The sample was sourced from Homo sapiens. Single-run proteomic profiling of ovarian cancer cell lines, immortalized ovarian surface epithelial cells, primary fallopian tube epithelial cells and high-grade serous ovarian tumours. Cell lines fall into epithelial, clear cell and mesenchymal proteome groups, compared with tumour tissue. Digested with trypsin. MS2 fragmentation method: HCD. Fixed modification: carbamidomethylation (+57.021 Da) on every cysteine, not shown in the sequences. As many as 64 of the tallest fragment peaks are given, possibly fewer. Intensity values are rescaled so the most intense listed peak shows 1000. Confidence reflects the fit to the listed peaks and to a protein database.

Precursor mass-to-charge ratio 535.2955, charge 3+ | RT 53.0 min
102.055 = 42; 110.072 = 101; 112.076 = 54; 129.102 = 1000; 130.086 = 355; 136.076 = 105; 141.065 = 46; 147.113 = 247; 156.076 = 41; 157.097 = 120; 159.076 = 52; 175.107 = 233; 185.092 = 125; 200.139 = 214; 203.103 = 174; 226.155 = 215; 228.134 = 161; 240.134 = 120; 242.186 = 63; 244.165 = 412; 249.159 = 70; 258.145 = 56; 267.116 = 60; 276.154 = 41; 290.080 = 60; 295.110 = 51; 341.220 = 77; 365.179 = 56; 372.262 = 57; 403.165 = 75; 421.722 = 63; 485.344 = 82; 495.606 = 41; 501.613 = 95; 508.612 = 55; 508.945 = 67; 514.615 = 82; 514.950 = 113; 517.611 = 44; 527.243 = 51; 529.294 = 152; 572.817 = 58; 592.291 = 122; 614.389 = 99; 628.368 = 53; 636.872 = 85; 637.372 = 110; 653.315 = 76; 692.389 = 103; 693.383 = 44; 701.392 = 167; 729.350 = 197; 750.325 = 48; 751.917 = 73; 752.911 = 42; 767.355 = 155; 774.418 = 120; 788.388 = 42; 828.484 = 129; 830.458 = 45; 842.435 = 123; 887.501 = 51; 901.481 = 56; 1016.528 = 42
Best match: TTEKKELCELKPK
Probability: 0.99
Modified residues: only the fixed ones
Calculated monoisotopic mass: 1602.8651 Da
Intensity explained: 57%
Bond coverage: 11 of 12
Measured neutral mass: 1602.865 Da
Order not shown by the fragments: K5-E6
Ions assigned:
| m/z | ion |
|---|---|
| 147.113 | y1 +K |
| 244.165 | y2 +P |
| 372.262 | y3 +K |
| 485.344 | y4 +L |
| 614.389 | y5 +E |
| 774.418 | y6 +C |
| 887.501 | y7 +L |
| 572.817 | y9++ +KE |
| 636.872 | y10++ +K |
| 701.392 | y11++ +E |
| 751.917 | y12++ +T |
| 501.613 | y12+++ |
| 203.103 | b2 +TT |
| 830.458 | b7 |
| 129.102 | y1-H2O |
| 130.086 | y1-NH3 |
| 226.155 | y2-H2O |
| 692.389 | y11-H2O++ |
| 185.092 | b2-H2O |
| 175.107 | a2 |
| 529.294 | prec-H2O+++ |
| 403.165 | internal ELC |
| 102.055 | immonium E |
| 637.372 | y10++ isotope |